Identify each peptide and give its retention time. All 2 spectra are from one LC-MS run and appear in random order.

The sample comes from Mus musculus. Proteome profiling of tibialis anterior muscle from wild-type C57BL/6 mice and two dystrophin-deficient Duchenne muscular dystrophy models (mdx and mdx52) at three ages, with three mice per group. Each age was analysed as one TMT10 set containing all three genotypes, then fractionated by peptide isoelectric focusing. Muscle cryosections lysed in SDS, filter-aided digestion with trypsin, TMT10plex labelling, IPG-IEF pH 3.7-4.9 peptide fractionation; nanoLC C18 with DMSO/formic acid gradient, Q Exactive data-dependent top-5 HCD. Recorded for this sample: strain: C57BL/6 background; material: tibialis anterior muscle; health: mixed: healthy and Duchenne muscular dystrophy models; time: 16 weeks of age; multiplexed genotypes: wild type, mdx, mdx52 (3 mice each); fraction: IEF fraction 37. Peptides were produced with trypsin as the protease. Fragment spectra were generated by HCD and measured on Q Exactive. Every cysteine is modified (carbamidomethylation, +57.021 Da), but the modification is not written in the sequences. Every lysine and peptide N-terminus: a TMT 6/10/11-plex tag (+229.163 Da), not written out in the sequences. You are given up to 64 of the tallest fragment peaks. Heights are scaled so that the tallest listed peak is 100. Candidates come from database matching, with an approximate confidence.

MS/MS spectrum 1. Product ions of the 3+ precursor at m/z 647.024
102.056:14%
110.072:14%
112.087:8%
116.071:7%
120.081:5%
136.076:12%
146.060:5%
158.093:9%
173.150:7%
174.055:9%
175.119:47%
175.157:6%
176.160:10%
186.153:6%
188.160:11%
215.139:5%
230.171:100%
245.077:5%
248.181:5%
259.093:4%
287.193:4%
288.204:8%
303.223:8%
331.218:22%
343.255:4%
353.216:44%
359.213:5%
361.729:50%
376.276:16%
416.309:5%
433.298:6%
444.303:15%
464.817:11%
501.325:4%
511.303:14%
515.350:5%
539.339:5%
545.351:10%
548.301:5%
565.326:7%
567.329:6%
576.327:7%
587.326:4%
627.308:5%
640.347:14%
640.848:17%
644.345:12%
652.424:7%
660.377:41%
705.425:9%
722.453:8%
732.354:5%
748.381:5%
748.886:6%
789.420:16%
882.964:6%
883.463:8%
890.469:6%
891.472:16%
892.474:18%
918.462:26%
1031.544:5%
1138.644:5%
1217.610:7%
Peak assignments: whole tag 230.171; y3++ 361.729; y1 175.119; y3-NH3++ 353.216; b4 660.377; b6 918.462; b1 331.218; y8++ M+1 640.848; b5 789.420; b2 444.303; y6++ 511.303; y8++ 640.347; E immonium 102.056; b3 545.351; y1-NH3 158.093; y3-NH3 705.425; y3 722.453; R-NH3 immonium 112.087; a1 303.223; b9 1217.610; y10++ M+1 748.886; a6 890.469; int(DE) 245.077; y2-NH3 515.350; y10++ 748.381; a2 416.309; int(LT) 215.139; b7 1031.544; int(EE) 259.093
Shortlist:
1. TLTDEELADW[+3.9949]KR [90%]
RT (min): 43.4

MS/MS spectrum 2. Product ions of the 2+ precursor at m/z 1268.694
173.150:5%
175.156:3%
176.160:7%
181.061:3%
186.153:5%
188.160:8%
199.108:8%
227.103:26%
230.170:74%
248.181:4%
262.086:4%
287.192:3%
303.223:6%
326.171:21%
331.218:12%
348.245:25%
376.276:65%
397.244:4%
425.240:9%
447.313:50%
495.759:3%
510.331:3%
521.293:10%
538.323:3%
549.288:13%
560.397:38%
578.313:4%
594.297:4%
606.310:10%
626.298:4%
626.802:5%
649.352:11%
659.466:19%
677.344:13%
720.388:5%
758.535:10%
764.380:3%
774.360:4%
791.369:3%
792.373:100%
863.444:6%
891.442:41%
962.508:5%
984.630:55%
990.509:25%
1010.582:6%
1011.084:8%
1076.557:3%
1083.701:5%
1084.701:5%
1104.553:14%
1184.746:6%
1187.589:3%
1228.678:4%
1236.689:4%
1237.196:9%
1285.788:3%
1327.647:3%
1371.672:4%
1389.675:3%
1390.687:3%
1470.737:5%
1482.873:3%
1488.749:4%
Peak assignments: b5 792.373; whole tag 230.170; y1 376.276; y7 984.630; y2 447.313; b6 891.442; y3 560.397; int(PE) 227.103; b7 990.509; int(VPE) 326.171; y4 659.466; b8 1104.553; b4 677.344; b2 549.288; b1 331.218; a4 649.352; y5 758.535; a2 521.293; b3 606.310; precursor-CH4SO++ M+1 1237.196; int(VPEV) 425.240; int(PE-CO) 199.108; a1 303.223; a6 863.444; y9 1184.746; y8 M+1 1084.701; y8 1083.701; a3 578.313; b12-CH4SO 1488.749; int(NM[+15.9949]) 262.086; precursor-CH4SO++ 1236.689; b5-H2O 774.360; b9-CH4SO 1187.589; y10 1285.788; a5 764.380; y12-CH4SO 1482.873; a8 1076.557; int(PEVVL) 538.323
Shortlist:
1. TW[+31.9898]GADVVNM[+15.9949]TTVPEVVLAK [90%]
RT (min): 56.3